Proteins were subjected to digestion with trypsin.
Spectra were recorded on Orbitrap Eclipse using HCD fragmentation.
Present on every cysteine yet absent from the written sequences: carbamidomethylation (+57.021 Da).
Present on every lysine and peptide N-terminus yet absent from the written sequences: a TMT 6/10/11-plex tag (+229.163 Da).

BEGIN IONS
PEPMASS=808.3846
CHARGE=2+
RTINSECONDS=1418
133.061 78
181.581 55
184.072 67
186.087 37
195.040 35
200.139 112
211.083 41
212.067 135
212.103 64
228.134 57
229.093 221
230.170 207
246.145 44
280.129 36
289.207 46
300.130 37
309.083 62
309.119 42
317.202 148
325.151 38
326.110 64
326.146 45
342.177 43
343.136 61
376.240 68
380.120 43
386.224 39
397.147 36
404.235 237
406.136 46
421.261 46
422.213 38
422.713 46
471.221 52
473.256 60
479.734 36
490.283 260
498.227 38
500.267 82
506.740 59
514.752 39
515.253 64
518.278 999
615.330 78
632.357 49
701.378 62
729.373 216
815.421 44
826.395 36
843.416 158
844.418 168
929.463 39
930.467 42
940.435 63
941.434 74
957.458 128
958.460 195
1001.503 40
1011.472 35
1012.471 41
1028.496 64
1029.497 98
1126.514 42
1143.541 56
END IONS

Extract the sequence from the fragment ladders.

Taking the precursor at m/z 808.3846 with its charge of 2+, we get a neutral mass of 1614.755 Da.

We read the b series from the N-terminus, starting from a proton (1.007):
b1 317.202: +316.195 = S with the terminal +229.16
b2 404.235: +87.033 = S
b3 518.278: +114.043 = N
b4 615.330: +97.052 = P
b5 729.373: +114.043 = N
b6 843.416: +114.043 = N
b7 957.458: +114.042 = N
b8 1028.496: +71.038 = A
Taking water and the last b ion from MH+ leaves 569.26 = an unresolved gap

These steps get as far as SSNPNNNA<gap 569.26>, leaving the gaps open.

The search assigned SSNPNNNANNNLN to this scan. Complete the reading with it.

NNNLN weighs 569.256, for the gap of 569.26.
The peptide's calculated mass is 1614.755 Da.

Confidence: 0.99
Annotation: 133.061 (y1), 186.087 (int. NA), 212.103 (int. NP), 228.134 (y2-H2O), 229.093 (int. NN), 230.170 (whole tag), 246.145 (y2), 289.207 (a1), 300.130 (int. NNA), 317.202 (b1), 326.146 (int. NPN), 342.177 (y3-H2O), 343.136 (int. NNN), 376.240 (a2), 386.224 (b2-H2O), 404.235 (b2), 490.283 (a3), 500.267 (b3-H2O), 518.278 (b3), 615.330 (b4), 701.378 (a5), 729.373 (b5), 815.421 (a6), 826.395 (b6-NH3), 843.416 (b6), 844.418 (b6 isotope), 929.463 (a7), 930.467 (a7 isotope), 940.435 (b7-NH3), 941.434 (b7-NH3 isotope), 957.458 (b7), 1011.472 (b8-NH3), 1012.471 (b8-NH3 isotope), 1028.496 (b8)